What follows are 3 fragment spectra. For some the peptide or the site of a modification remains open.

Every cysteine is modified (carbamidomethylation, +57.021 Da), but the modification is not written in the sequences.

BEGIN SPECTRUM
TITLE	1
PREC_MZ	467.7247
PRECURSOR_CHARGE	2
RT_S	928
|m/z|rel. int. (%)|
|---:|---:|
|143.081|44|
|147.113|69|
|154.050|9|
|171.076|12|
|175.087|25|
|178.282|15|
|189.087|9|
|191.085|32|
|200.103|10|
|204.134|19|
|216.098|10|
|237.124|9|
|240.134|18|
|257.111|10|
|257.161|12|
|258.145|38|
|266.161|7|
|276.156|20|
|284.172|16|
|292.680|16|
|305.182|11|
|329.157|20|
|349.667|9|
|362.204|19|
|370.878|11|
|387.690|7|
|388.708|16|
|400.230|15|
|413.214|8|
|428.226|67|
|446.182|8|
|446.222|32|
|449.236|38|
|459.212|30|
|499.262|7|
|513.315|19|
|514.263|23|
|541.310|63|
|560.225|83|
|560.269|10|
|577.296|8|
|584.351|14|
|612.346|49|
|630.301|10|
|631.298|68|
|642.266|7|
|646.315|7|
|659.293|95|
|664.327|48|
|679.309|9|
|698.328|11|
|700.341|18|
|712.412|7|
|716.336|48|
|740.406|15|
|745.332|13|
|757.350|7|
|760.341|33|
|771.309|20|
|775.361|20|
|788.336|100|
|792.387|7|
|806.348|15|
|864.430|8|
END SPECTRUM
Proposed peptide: [Carbamyl]-DRMNVEK 75%
Assignments: 147.113 (y1), 276.156 (y2), 388.708 (y6 2+), 446.182 (b3), 560.225 (b4), 659.293 (b5), 788.336 (b6), 258.145 (y2-H2O), 642.266 (b5-NH3), 771.309 (b6-NH3), 631.298 (a5), 760.341 (a6), 459.212 (p-NH3 2+)

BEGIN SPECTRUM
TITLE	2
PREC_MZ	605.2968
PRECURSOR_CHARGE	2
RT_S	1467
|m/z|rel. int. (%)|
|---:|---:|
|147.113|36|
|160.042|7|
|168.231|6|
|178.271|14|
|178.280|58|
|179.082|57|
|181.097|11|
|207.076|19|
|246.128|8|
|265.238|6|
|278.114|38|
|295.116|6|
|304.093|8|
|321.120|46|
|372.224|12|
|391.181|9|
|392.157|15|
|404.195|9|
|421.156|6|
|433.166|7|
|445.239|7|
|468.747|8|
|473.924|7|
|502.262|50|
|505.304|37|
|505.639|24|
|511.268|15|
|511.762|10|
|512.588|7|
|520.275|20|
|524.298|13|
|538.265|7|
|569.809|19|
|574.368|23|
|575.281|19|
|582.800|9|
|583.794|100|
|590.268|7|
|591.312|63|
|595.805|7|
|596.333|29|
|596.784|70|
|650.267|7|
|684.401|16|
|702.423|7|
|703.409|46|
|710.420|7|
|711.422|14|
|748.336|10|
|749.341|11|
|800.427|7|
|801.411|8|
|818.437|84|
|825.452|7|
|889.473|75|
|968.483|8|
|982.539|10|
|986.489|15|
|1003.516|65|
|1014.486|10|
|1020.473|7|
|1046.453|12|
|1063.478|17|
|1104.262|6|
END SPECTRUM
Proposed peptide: [Carbamyl]-YNADEARSLK 80%
Assignments: 147.113 (y1), 574.368 (y5), 703.409 (y6), 818.437 (y7), 889.473 (y8), 445.239 (y8 2+), 1003.516 (y9), 502.262 (y9 2+), 207.076 (b1), 321.120 (b2), 392.157 (b3), 1063.478 (b9), 800.427 (y7-H2O), 801.411 (y7-NH3), 986.489 (y9-NH3), 304.093 (b2-NH3), 1046.453 (b9-NH3), 179.082 (a1), 596.784 (p-NH3 2+)

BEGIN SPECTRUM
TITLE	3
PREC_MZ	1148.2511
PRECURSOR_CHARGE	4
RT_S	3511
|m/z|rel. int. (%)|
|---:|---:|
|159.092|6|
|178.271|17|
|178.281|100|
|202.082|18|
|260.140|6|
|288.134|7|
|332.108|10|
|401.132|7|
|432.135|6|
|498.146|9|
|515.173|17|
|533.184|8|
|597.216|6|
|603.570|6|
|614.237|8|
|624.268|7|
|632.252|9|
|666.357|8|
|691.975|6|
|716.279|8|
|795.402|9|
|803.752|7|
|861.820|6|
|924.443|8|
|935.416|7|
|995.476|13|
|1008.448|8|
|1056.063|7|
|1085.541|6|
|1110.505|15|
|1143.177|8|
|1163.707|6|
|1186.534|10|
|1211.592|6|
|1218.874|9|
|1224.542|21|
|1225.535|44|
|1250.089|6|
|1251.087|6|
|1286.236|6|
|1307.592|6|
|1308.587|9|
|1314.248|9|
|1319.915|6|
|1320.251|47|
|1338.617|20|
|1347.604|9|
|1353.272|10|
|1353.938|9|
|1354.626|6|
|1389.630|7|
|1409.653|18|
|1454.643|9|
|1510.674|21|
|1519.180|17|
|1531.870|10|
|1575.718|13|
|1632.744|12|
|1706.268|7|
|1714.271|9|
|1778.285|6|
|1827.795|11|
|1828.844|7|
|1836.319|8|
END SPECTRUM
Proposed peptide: NSDDTVTWDEYNIQ[Deamidated]MYDRVIDFDENTALDDAEEESFRK 80%; or NSDDTVTWDEYNIQMYDR[Deamidated]VIDFDENTALDDAEEESFRK 5%
From protein: Reticulocalbin-2 (RCN2, Q14257) | Position in protein: 112-149
Assignments, taking the likeliest candidate: 666.357 (y5), 795.402 (y6), 924.443 (y7), 995.476 (y8), 1110.505 (y9), 1225.535 (y10), 1338.617 (y11), 1409.653 (y12), 1008.448 (y17 2+), 1250.089 (y21 2+), 1307.592 (y22 2+), 1454.643 (y24 2+), 1519.180 (y25 2+), 1575.718 (y26 2+), 1632.744 (y27 2+), 1714.271 (y28 2+), 1143.177 (y28 3+), 1836.319 (y30 2+), 1224.542 (y30 3+), 1320.251 (y32 3+), 1353.272 (y33 3+), 202.082 (b2), 432.135 (b4), 533.184 (b5), 632.252 (b6), 1827.795 (y30-NH3 2+), 515.173 (b5-H2O), 614.237 (b6-H2O), 716.279 (b7-NH3), 260.140 (TW-CO internal), 288.134 (TW internal), 332.108 (DDT internal), 159.092 (immonium W)

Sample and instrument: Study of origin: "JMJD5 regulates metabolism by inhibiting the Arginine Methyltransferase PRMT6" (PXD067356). Species in the dataset: Homo sapiens and Mus musculus. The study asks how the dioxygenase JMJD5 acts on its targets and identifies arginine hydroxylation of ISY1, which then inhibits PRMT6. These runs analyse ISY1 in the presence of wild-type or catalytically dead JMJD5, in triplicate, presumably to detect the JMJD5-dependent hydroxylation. The protease used was trypsin. Which instrument and fragmentation? Orbitrap Fusion Lumos and HCD.